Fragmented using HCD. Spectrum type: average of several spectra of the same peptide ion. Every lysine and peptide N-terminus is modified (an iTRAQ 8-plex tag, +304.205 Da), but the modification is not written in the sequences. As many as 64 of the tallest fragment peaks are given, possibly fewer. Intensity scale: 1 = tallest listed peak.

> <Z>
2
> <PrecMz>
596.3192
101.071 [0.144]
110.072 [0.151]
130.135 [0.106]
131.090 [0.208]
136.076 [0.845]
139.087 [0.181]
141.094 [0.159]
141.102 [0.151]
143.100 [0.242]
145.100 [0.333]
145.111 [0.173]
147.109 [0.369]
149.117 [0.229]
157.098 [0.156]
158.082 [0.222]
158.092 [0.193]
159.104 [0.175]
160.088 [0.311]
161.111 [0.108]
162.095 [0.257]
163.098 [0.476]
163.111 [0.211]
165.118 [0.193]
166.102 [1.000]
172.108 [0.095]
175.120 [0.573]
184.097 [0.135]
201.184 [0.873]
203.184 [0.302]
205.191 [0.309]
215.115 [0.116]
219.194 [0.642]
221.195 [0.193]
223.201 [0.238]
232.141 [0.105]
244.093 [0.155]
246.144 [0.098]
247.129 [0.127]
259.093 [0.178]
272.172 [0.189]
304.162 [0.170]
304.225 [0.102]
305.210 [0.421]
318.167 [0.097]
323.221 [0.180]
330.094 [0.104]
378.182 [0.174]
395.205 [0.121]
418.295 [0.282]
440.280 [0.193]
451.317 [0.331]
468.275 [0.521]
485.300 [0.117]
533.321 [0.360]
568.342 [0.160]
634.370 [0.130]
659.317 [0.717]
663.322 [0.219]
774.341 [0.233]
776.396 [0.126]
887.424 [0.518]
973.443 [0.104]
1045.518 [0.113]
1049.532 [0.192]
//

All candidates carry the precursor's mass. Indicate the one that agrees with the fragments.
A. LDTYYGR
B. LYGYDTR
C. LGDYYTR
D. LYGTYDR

Which one? A, LDTYYGR. The b and y ions that match come to 8 for A, 3 for B, 3 for C and 3 for D.

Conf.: confident, 99%
Matched peaks: 136.08 imm. Y, 158.09 y1-NH3, 175.12 y1, 215.12 y2-NH3, 232.14 y2, 305.21 cleaved tag, 378.18 y3-NH3, 395.21 y3, 418.30 b1, 533.32 b2, 634.37 b3, 659.32 y5, 774.34 y6